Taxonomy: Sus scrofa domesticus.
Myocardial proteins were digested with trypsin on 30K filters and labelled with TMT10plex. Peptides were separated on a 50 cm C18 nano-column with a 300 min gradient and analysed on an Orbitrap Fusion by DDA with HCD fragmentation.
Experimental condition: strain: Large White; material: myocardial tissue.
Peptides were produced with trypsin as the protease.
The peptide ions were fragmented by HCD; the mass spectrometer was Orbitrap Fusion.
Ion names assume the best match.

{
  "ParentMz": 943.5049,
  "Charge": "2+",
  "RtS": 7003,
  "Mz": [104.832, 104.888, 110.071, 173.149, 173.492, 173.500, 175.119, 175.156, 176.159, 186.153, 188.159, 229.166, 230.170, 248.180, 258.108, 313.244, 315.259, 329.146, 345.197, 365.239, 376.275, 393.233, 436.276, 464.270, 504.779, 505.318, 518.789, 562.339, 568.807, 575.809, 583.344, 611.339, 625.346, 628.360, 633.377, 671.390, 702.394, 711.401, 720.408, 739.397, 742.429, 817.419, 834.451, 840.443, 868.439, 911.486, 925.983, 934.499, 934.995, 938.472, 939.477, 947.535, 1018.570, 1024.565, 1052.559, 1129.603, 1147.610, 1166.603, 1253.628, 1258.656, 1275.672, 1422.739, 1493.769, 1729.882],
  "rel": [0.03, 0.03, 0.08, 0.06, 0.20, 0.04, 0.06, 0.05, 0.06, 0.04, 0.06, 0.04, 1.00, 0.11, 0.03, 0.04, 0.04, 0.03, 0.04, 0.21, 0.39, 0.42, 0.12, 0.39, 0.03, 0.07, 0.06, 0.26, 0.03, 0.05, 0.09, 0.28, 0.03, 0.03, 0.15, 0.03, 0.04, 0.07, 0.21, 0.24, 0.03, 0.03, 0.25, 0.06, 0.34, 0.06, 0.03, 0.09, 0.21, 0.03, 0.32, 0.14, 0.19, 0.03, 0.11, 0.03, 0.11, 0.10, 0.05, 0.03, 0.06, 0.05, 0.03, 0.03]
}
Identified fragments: y1 (376.275), y2 (505.318), y3 (562.339), y4 (633.377), y5 (720.408), y6 (834.451), y7 (947.535), y8 (1018.570), y9 (1147.610), y10 (1275.672), y11 (1422.739), y12 (1493.769), b1 (393.233), b2 (464.270), b3 (611.339), b4 (739.397), b5 (868.439), b6 (939.477), b7 (1052.559), b8 (1166.603), b9 (1253.628), y5-H2O (702.394), y6-NH3 (817.419), y9-H2O (1129.603), y10-NH3 (1258.656), a1 (365.239), a2 (436.276), a3 (583.344), a4 (711.401), a5 (840.443), a6 (911.486), a7 (1024.565), p-H2O++ (934.499), p-NH3++ (934.995), internal QE (258.108), internal QEA (329.146), whole tag (230.170)
Top candidate: (+229.16)-YAFQEALNSAGEK(+229.16)
Confidence: 99%
Theoretical neutral mass: 1884.9987 Da
Measured neutral mass: 1884.995 Da
Order not fixed by the main ion series: none